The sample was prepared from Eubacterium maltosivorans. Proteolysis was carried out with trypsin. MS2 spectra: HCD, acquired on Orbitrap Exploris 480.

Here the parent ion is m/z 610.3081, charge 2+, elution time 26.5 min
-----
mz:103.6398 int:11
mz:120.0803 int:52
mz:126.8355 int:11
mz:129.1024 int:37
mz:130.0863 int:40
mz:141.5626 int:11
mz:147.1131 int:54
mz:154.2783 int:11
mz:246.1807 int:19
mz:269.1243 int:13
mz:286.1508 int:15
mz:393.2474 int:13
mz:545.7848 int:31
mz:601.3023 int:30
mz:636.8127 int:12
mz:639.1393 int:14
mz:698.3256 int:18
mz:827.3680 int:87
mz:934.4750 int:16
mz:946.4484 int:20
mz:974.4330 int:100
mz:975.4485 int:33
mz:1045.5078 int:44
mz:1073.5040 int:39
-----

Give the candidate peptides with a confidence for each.
ERPWEEFVK (very high)

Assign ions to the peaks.
974.4330 -> b7, 827.3680 -> b6, 147.1131 -> y1, 120.0803 -> immonium F, 1045.5078 -> a8, 130.0863 -> y1-NH3, 1073.5040 -> b8, 129.1024 -> y1-H2O, 545.7848 -> y8++, 601.3023 -> prec-H2O++, 246.1807 -> y2, 698.3256 -> b5, 934.4750 -> y7, 286.1508 -> b2, 393.2474 -> y3, 269.1243 -> b2-NH3

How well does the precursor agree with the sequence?
Calc. m/z 610.3089, error -1.4 ppm.